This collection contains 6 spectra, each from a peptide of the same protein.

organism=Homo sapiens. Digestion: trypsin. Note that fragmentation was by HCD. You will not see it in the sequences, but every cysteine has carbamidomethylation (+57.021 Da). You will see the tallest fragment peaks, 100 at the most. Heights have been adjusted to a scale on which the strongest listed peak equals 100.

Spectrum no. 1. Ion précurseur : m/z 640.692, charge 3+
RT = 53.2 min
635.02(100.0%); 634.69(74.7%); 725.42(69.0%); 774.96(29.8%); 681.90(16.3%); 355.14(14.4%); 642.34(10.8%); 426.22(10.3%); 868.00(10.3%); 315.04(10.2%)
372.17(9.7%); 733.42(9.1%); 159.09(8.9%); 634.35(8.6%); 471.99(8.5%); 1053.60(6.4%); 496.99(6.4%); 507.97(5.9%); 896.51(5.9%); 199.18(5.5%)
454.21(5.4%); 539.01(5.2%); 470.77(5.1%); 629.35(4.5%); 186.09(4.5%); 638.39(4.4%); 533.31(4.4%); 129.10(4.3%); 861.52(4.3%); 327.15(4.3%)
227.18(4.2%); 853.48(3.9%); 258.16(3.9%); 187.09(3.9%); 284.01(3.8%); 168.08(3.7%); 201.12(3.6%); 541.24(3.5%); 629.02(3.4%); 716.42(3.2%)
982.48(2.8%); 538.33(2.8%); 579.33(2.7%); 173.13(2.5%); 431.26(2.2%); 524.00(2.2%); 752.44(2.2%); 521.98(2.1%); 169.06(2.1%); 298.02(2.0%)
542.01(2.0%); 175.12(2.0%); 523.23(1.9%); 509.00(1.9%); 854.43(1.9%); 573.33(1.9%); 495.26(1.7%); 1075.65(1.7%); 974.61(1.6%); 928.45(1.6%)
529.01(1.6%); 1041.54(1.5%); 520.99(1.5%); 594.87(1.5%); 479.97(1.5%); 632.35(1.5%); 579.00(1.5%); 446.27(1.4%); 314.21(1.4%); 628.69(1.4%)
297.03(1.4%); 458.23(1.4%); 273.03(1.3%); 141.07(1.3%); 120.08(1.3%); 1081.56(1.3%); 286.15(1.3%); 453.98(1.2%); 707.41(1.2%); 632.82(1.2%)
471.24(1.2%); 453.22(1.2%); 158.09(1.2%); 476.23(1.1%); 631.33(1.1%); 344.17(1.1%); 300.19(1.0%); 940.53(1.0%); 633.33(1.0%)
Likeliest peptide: QGWVSSSLTLKVTSALSR
Confidence: 0.99
Lower-ranked matches: -
Assignments: 158.09: a2, 159.09: W immonium, 168.08: b2-18, 169.06: b2-17, 173.13: internal SL-28, 175.12: y1, 186.09: b2, 201.12: internal SL, 258.16: internal WV-28, 286.15: internal WV, 344.17: a3, 355.14: b3-17, 372.17: b3, 431.26: y8^2, 446.27: y4, 453.22: b4-18, 454.21: b4-17, 471.24: b4, 533.31: y5, 538.33: y10^2, 541.24: b5-17, 579.00: y16^3, 579.33: y16^3 13C, 594.87: y11^2, 634.35: y6, 634.69: p-18^3, 635.02: p-17^3, 638.39: y12^2, 681.90: y13^2, 716.42: y14-18^2, 725.42: y14^2, 733.42: y7, 774.96: y15^2, 861.52: y8, 868.00: y16^2, 896.51: y17^2, 928.45: b9-18, 974.61: y9, 1041.54: b10-18, 1075.65: y10

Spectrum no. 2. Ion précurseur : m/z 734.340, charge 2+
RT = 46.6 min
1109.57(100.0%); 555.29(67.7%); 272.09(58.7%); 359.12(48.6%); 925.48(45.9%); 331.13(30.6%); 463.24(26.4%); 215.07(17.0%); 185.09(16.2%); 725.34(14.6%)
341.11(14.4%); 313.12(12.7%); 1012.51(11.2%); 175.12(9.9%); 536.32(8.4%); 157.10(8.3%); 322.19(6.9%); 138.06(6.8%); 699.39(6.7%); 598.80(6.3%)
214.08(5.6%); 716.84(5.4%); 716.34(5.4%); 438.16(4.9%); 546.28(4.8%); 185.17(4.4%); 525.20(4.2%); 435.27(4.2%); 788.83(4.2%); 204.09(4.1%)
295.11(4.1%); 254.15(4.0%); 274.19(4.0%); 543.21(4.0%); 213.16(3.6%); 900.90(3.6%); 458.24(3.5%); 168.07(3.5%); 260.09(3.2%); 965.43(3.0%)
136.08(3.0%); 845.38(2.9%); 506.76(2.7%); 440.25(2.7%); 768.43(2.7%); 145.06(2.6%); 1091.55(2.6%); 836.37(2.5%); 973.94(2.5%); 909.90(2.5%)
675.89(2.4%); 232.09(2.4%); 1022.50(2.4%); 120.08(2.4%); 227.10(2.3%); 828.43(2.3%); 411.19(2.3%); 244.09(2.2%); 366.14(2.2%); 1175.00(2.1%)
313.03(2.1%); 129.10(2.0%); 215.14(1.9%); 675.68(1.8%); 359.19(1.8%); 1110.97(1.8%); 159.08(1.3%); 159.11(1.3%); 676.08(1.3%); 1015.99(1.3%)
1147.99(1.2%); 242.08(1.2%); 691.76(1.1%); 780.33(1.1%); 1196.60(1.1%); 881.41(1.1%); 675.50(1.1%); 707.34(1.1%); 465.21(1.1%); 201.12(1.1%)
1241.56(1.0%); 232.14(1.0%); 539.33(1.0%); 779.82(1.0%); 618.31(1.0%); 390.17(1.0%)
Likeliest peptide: [Acetyl]-GDGSPSPEYTLFR
Confidence: 0.90
Lower-ranked matches: -
Assignments: 120.08: F immonium, 136.08: Y immonium, 145.06: internal GS, 157.10: internal SP-28, 175.12: y1, 185.09: internal SP, 215.07: b2, 215.14: internal TL, 227.10: internal PE, 242.08: internal DGS-18, 244.09: a3, 260.09: internal DGS, 272.09: b3, 322.19: y2, 331.13: a4, 341.11: b4-18, 359.12: b4, 390.17: internal PEY, 411.19: internal PSPE, 435.27: y3, 438.16: b5-18, 463.24: y7^2, 506.76: y8^2, 525.20: b6-18, 536.32: y4, 543.21: b6, 546.28: y9-18^2, 555.29: y9^2, 598.80: y10^2, 618.31: y11-18^2, 699.39: y5, 725.34: p-18^2, 828.43: y6, 925.48: y7, 1012.51: y8, 1091.55: y9-18, 1109.57: y9, 1196.60: y10

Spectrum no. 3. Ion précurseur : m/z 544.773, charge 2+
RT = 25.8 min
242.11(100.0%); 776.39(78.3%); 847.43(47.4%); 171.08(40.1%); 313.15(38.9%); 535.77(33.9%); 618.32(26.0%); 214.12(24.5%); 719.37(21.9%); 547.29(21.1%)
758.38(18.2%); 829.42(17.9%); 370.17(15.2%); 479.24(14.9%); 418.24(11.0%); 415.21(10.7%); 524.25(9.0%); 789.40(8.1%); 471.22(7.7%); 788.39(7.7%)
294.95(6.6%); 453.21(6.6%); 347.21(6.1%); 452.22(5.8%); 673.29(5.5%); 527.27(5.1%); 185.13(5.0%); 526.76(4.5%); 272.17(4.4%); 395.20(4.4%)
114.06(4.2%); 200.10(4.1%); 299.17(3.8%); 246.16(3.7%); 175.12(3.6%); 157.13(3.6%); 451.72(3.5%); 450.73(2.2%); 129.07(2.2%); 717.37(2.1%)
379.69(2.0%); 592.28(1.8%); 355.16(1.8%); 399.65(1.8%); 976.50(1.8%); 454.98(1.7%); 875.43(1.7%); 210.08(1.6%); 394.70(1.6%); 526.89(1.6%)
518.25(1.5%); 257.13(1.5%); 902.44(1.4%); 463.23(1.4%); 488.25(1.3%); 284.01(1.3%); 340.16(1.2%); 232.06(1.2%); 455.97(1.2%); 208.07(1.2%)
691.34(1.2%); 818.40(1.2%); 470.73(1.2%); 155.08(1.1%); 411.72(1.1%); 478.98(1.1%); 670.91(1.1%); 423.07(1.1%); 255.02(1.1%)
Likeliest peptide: [Acetyl]-AGAAGTAEATAR
Confidence: 0.99
Lower-ranked matches: -
Assignments: 114.06: b1, 129.07: internal GA, 171.08: b2, 175.12: y1, 200.10: internal GAA, 214.12: a3, 242.11: b3, 246.16: y2, 257.13: internal GAAG, 313.15: b4, 347.21: y3, 370.17: b5, 379.69: y8-18^2, 415.21: y9-18^2, 418.24: y4, 450.73: y10-18^2, 453.21: b6-18, 471.22: b6, 479.24: y11-18^2, 488.25: y11^2, 524.25: b7-18, 535.77: p-18^2, 547.29: y5, 618.32: y6, 719.37: y7, 758.38: y8-18, 776.39: y8, 829.42: y9-18, 847.43: y9

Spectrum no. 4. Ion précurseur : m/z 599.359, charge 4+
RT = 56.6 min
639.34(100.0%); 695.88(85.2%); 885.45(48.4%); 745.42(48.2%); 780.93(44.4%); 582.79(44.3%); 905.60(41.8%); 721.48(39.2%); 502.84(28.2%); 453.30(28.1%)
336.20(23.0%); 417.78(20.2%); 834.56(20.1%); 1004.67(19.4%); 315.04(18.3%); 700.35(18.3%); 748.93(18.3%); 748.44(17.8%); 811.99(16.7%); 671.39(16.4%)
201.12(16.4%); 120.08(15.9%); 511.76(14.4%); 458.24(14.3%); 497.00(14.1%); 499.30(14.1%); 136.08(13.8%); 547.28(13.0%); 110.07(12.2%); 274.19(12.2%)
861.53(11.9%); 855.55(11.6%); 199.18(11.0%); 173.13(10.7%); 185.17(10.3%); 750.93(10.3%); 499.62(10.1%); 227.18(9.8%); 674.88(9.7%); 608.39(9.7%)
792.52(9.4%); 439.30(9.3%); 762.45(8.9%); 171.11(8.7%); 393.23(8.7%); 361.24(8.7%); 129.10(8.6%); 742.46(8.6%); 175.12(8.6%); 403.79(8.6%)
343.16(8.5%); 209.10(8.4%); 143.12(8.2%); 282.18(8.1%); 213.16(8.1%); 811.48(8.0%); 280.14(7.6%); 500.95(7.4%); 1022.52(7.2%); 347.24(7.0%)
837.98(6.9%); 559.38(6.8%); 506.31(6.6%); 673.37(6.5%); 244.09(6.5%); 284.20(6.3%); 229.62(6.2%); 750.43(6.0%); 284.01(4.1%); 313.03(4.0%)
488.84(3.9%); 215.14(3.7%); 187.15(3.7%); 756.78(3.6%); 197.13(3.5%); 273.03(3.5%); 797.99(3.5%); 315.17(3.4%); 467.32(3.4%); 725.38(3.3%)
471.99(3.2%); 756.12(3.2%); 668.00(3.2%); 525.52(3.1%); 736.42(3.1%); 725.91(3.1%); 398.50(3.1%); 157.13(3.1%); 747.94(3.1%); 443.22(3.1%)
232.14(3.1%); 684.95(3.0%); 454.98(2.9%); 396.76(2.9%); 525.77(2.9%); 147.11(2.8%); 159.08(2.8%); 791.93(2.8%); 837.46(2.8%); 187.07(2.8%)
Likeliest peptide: GAPRLLLLAVLLAAHPDAQAEVR
Confidence: 0.99
Lower-ranked matches: -
Assignments: 110.07: H immonium, 143.12: internal AV-28, 159.08: internal DA-28, 171.11: internal AV, 175.12: y1, 185.17: internal VL-28, 187.07: internal DA, 199.18: internal LL-28, 209.10: internal AH, 213.16: internal VL, 227.18: internal LL, 274.19: y2, 280.14: internal AAH, 284.20: internal LAV, 361.24: b7^2, 393.23: internal LAAH, 417.78: b8^2, 443.22: y8^2, 453.30: b9^2, 502.84: b10^2, 511.76: y9^2, 547.28: y10^2, 559.38: b11^2, 582.79: y11^2, 608.39: b6, 639.34: y12^2, 673.37: y6, 695.88: y13^2, 721.48: b7, 736.42: y14-18^2, 745.42: y14^2, 756.12: y21^3, 780.93: y15^2, 834.56: b8, 861.53: b17^2, 885.45: y8, 905.60: b9, 1004.67: b10, 1022.52: y9

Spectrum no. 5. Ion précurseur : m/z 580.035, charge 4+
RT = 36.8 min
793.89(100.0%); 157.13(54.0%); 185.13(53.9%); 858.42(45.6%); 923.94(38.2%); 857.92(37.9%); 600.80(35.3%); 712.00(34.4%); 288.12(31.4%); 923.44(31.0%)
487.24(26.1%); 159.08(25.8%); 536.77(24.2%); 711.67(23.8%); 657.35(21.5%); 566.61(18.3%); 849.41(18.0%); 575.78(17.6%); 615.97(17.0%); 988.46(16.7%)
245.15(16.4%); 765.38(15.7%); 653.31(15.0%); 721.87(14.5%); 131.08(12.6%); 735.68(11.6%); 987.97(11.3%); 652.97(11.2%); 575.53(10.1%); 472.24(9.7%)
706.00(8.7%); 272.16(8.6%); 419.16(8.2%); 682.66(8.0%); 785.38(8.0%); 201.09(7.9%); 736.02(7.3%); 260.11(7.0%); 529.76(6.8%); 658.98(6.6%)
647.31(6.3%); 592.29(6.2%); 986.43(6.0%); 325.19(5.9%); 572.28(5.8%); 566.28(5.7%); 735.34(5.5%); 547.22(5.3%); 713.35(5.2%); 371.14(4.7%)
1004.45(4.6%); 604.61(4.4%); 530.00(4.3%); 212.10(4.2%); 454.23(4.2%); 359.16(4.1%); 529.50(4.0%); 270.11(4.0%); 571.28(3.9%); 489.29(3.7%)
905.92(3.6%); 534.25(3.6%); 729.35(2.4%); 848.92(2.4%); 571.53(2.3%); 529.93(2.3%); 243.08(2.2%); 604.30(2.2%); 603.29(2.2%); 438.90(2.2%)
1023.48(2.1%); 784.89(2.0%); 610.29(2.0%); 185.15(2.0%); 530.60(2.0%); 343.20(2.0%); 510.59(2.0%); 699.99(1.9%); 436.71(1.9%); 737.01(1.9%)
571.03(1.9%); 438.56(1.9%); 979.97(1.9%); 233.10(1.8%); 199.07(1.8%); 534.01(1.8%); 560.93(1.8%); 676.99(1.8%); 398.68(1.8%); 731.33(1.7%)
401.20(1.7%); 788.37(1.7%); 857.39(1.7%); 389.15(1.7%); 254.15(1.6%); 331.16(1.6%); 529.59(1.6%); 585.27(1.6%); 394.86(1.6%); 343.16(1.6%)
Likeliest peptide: LASAEMQGSELQVTMHDTRGR
Confidence: 0.99
Lower-ranked matches: -
Assignments: 131.08: internal AS-28, 157.13: a2, 159.08: internal AS, 185.13: b2, 201.09: internal AE, 233.10: internal TM, 245.15: y4^2, 254.15: b3-18, 260.11: internal MQ, 270.11: internal SAE-18, 272.16: b3, 288.12: internal SAE, 325.19: b4-18, 343.20: b4, 359.16: internal ASAE, 371.14: internal EMQ-18, 389.15: internal EMQ, 419.16: internal SAEM, 436.71: y7^2, 438.56: y11^3, 438.90: y11^3 13C, 454.23: b5-18, 472.24: b5, 487.24: y8^2, 489.29: y4, 510.59: y13^3, 534.01: y19^4, 534.25: y19^4 13C, 536.77: y9^2, 572.28: y15^3, 575.53: p-18^4, 575.78: p-17^4, 585.27: b6-18, 592.29: y10-17^2, 600.80: y10^2, 603.29: b6, 615.97: y16^3, 657.35: y11^2, 658.98: y17^3, 682.66: y18^3, 711.67: y19^3, 712.00: y19^3 13C, 713.35: y12-17^2, 721.87: y12^2, 735.34: y20^3, 735.68: y20^3 13C, 765.38: y13^2, 784.89: y14-18^2, 785.38: y14-17^2, 788.37: b8, 793.89: y14^2, 848.92: y15-18^2, 849.41: y15-17^2, 857.92: y15^2, 858.42: y15^2 13C, 905.92: b17-18^2, 923.44: y16^2, 923.94: y16^2 13C, 986.43: b10-18, 987.97: y17^2, 1004.45: b10, 1023.48: y18^2

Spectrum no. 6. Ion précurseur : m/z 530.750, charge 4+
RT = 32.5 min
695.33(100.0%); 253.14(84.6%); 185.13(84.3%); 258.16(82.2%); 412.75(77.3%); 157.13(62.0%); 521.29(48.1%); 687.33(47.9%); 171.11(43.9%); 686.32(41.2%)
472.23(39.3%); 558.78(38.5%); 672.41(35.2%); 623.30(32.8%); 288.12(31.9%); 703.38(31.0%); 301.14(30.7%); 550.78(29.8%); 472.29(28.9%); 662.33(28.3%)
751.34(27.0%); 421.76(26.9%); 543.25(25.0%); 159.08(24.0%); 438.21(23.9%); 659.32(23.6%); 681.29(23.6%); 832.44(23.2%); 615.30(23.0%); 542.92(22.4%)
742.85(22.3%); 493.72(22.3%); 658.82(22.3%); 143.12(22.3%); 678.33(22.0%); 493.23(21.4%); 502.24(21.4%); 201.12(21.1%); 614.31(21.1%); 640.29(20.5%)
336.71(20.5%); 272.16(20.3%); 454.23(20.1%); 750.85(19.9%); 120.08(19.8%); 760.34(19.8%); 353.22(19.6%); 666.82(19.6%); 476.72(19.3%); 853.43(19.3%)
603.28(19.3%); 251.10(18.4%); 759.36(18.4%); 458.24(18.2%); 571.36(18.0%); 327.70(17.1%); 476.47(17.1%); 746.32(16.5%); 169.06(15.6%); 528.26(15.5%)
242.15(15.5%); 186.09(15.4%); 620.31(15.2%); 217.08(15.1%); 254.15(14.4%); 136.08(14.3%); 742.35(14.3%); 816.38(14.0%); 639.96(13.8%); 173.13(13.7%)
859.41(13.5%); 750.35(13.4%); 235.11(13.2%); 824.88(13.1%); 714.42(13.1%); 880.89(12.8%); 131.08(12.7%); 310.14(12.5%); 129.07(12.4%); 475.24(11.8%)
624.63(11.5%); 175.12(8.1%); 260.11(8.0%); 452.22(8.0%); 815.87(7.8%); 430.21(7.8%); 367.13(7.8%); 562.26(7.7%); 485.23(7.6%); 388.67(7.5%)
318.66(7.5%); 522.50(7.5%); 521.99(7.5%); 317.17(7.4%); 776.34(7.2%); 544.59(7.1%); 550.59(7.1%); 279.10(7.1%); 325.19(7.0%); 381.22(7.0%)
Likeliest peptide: LASAEMQGSELQVTM[Oxidation]HDTR
Confidence: 0.99
Lower-ranked matches: -
Assignments: 157.13: a2, 175.12: y1, 185.13: b2, 254.15: b3-18, 258.16: y2-18, 272.16: b3, 288.12: internal SAE, 325.19: b4-18, 388.67: y6^2, 438.21: y7^2, 454.23: b5-18, 493.23: y8-18^2, 493.72: y8-17^2, 502.24: y8^2, 528.26: y4, 558.78: y9^2, 603.28: b6, 623.30: y10^2, 666.82: y11^2, 686.32: y12-18^2, 695.33: y12^2, 750.35: y13-18^2, 750.85: y13-17^2, 759.36: y13^2, 776.34: y6, 815.87: y14-18^2, 816.38: y14-18^2 13C, 824.88: y14^2, 880.89: y15-17^2

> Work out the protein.
Basal cell adhesion molecule (BCAM, P50895).

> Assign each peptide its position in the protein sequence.
GAPRLLLLAVLLAAHPDAQAEVR (12-34), LASAEMQGSELQVTMHDTR (78-96), LASAEMQGSELQVTMHDTRGR (78-98), AGAAGTAEATAR (129-140), GDGSPSPEYTLFR (293-305), QGWVSSSLTLKVTSALSR (500-517).

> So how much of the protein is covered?
87 of 628 residues covered (14%).